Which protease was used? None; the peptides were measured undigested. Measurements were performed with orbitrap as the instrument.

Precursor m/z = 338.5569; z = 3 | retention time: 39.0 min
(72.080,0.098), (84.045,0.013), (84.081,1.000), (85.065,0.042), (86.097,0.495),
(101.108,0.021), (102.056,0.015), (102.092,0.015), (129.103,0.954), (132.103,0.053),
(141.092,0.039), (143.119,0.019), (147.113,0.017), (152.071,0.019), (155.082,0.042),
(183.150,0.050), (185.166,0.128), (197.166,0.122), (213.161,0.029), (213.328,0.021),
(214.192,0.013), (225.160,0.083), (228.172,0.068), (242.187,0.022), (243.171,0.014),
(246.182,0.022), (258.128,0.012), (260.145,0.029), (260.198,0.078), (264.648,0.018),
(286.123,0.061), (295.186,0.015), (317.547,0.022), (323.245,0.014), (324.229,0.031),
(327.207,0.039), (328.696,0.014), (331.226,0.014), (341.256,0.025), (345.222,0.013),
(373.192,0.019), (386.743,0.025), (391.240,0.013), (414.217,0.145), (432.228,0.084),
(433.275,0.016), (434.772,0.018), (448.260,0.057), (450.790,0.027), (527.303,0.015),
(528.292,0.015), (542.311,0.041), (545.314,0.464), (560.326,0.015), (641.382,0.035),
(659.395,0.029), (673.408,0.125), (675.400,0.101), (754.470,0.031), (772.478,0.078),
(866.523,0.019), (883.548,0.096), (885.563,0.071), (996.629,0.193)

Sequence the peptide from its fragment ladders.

The precursor appears at m/z 338.5569 with charge 3+; its neutral mass is 1012.649 Da.

y ions: C-terminus first, starting mass water plus a proton (19.018):
y1 132.103: +113.085 = L/I
y2 260.198: +128.095 = K
y3 391.240: +131.042 = M
y4 448.260: +57.020 = G
y5 545.314: +97.054 = P
y6 673.408: +128.094 = K
y7 772.478: +99.070 = V
y8 885.563: +113.085 = L/I
From the last y ion to the whole peptide (MH+): 128.09 = K

b ladder from the N-terminus, baseline proton = 1.007:
b2 242.187: +241.180 = possibly K + L/I
b3 341.256: +99.069 = V
b? 754.470: +413.214 = a stretch of undetermined residues
Last b ion to MH+ minus water: 241.18 = possibly K + L/I

Sequence matched: KIVKPGMKL (theoretical mass 1012.647 Da). The steps do not tell L from I, so the letters chosen there are not shown by the ladders.

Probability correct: 99%
Identified fragments: y1 (132.103), y2 (260.198), y3 (391.240), y4 (448.260), y5 (545.314), y6 (673.408), y7 (772.478), y7^2+ (386.743), y8 (885.563), b2 (242.187), b3 (341.256), b7 (754.470), y2-17 (243.171), y5-17 (528.292), y5-17^2+ (264.648), y6-17^2+ (328.696), y8-17^2+ (434.772), b2-17 (225.160), b3-18 (323.245), b3-17 (324.229), b8-17^2+ (433.275), a1 (101.108), a2 (214.192), internal PGM (286.123), internal KPGM (414.217), imm. V (72.080), imm. K-17 (84.081), imm. L/I (86.097)